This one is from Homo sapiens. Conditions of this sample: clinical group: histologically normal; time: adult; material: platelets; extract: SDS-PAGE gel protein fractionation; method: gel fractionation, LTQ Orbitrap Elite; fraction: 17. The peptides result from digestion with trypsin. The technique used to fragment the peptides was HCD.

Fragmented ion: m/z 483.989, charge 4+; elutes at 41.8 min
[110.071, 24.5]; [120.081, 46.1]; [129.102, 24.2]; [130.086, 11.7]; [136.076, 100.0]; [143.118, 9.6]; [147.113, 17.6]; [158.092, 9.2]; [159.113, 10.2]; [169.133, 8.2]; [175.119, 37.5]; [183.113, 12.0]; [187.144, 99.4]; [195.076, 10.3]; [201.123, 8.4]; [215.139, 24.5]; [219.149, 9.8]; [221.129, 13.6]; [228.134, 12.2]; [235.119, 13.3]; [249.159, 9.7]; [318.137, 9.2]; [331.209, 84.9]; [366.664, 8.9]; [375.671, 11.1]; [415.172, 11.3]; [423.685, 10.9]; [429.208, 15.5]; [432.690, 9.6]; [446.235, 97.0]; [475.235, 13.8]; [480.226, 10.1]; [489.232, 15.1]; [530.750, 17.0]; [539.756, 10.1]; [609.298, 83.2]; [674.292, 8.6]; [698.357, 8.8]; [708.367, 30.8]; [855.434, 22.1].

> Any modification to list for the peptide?
Yes, list deamidation on N13.

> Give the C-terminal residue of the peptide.
Arginine (R).

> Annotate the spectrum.
y1 (175.119), y3 (331.209), y4 (446.235), y5 (609.298), y6 (708.367), y7 (855.434), b2 (215.139), b8(2+) (489.232), b9(2+) (539.756), y1-17 (158.092), y4-17 (429.208), b8-18(2+) (480.226), b9-18(2+) (530.750), a2 (187.144), int. LN (228.134), int. PH (235.119), int. HYN (415.172), imm. H (110.071), imm. F (120.081), imm. Y (136.076)

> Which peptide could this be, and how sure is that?
- TLNPHYNHTFVYN[+0.9840]GVR (99%)

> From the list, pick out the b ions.
b2, b8 and b9.

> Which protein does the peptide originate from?
Synaptotagmin-like protein 4 (SYTL4, Q96C24), residues 573 to 588.

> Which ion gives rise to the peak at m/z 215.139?
The peak at m/z 215.139 is assigned to b2, which represents the first 2 residues (TL), charge 1+.